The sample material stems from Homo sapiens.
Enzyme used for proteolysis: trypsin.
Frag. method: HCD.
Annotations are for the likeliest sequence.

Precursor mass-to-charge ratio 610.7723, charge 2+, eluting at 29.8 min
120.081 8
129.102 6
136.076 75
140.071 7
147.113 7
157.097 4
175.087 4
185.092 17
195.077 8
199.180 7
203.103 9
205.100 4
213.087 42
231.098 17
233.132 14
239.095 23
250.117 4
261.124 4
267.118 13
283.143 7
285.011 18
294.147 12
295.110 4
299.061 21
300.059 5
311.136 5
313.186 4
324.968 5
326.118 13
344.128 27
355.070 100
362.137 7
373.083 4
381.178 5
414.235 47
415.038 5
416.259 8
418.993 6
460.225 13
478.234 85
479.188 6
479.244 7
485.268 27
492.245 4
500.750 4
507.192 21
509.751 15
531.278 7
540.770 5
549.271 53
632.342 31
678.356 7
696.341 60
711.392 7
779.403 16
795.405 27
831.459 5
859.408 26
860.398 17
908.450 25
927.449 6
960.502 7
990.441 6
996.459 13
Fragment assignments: 147.11 y1 +K; 294.15 y2 +M[+15.9949]; 381.18 y3 +S; 478.23 y4 +P; 549.27 y5 +A; 696.34 y6 +F; 859.41 y7 +Y; 990.44 y8 +M; 231.10 b2 +ET; 362.14 b3 +M; 129.10 y1-H2O; 414.24 y4-CH4SO; 460.23 y4-H2O; 632.34 y6-CH4SO; 795.41 y7-CH4SO; 213.09 b2-H2O; 344.13 b3-H2O; 507.19 b4-H2O; 203.10 a2; 157.10 internal PS-CO; 185.09 internal PS; 267.12 internal MY-CO; 295.11 internal MY; 120.08 imm. F; 136.08 imm. Y
Best match: ETMYFAPSM[+15.9949]K - 0.99
Molecular formula: C54H81N11O17S2; Calculated mass: 1219.5253 Da; Mass error: +3.9 ppm; From protein: H/ACA ribonucleoprotein complex non-core subunit NAF1 (NAF1, Q96HR8); Protein positions: 271-280